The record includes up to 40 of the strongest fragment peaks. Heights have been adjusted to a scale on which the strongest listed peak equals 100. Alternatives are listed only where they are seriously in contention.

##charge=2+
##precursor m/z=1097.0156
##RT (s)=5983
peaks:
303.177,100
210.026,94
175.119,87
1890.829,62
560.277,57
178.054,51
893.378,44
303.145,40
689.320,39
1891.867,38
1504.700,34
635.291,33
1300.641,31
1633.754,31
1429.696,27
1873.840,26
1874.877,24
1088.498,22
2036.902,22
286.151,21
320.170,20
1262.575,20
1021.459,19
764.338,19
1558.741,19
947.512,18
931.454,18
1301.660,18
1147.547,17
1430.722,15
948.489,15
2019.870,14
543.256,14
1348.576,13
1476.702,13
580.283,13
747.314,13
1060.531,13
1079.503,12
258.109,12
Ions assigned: 175.12 = y1 +R; 303.18 = y2 +Q; 560.28 = y4 +QE; 689.32 = y5 +E; 931.45 = y7 +LE; 1300.64 = y10 +QLQ; 1429.70 = y11 +E; 1558.74 = y12 +E; 1873.84 = y14 +WE; 320.17 = b2 +YR; 635.29 = b4 +WE; 764.34 = b5 +E; 893.38 = b6 +E; 1262.58 = b9 +QLQ; 1504.70 = b11 +LE; 1633.75 = b12 +E; 1890.83 = b14 +QE; 286.15 = y2-NH3; 543.26 = y4-NH3; 303.15 = b2-NH3; 747.31 = b5-NH3; 1476.70 = a11; 1088.50 = parent-NH3(2+); 258.11 = int. EQ
Peptide matches:
  YRWEEEQLQLEEQEQR [99%]
PTMs: none | Molecular formula: C94H141N27O34 | Monoisotopic mass: 2192.0134 Da | Precursor mass error: +1.5 ppm | Matched intensity: 67% | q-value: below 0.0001 | Protein match: Trichohyalin (TCHH, Q07283) | Taxon: Homo sapiens | Observed mass: 2192.017 Da | Residues whose order the peaks leave open: Y1-R2, W3-E4, Q7-Q9, L10-E11, Q13-E14

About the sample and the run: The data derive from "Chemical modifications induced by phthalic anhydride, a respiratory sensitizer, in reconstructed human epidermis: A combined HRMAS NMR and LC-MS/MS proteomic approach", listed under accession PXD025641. In terms of species, the sample is from Homo sapiens. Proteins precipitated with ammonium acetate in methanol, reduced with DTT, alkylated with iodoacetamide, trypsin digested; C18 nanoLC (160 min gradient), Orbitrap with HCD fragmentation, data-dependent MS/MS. Recorded for this sample: material: reconstructed human epidermis; treatment: phthalic anhydride (13C). Proteins were cut into peptides with trypsin. Spectrometer: Q Exactive HF.